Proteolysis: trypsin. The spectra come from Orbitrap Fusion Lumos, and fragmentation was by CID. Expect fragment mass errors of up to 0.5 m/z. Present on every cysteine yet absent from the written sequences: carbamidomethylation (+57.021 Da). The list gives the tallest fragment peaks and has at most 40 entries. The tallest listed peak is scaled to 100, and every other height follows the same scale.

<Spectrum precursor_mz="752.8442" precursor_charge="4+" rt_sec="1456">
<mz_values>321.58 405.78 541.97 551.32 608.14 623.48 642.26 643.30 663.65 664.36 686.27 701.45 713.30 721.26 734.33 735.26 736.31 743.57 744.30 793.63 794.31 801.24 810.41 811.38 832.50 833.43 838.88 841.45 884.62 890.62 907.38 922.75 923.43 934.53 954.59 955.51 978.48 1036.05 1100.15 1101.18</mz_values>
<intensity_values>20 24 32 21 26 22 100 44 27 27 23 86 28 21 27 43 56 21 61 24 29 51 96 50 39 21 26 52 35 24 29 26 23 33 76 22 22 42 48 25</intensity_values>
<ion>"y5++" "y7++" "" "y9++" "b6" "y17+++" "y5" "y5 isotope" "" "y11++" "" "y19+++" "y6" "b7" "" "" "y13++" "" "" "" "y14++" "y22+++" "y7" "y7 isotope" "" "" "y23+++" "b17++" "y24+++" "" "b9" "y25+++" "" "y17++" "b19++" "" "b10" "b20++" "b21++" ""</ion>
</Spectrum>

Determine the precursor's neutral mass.
Using (m/z − 1.00728) × 4, the mass is 3007.348 Da.

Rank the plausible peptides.
NGADHLLADAYSGHDGSPEM[Dioxidation]QPAPQNKR (probable)